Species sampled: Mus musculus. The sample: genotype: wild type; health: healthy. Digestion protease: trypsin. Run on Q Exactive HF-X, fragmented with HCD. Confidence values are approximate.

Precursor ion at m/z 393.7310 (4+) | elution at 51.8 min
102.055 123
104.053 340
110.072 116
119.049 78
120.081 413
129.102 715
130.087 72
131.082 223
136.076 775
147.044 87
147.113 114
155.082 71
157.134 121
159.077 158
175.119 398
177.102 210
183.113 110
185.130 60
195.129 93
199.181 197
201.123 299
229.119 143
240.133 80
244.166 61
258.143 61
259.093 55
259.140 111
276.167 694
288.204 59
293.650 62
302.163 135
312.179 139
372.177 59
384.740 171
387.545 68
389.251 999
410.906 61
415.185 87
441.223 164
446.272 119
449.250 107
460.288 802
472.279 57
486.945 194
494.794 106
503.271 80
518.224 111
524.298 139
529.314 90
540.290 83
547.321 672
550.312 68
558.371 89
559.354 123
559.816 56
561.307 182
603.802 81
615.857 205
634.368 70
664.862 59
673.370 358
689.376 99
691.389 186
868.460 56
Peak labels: 147.113 [y1 +K], 494.794 [y8++], 615.857 [y10++ +LE], 410.906 [y10+++], 673.370 [y11++ +D], 449.250 [y11+++], 486.945 [y12+++ +L], 129.102 [y1-H2O], 130.087 [y1-NH3], 258.143 [y2-NH3], 550.312 [y9-H2O++], 664.862 [y11-NH3++], 199.181 [a2], 102.055 [Imm-E]
Top candidate: ILDLEKDKTQLQK
How sure: 90%
Molecular formula: C69H122N18O23; Mass error: +1.2 ppm; Matched intensity: 20%; Bonds covered: 5 of 12; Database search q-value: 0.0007; From protein: Golgb1 protein (Golgb1, B2RWW2); Residues: 1160-1172; Taxon: Mus musculus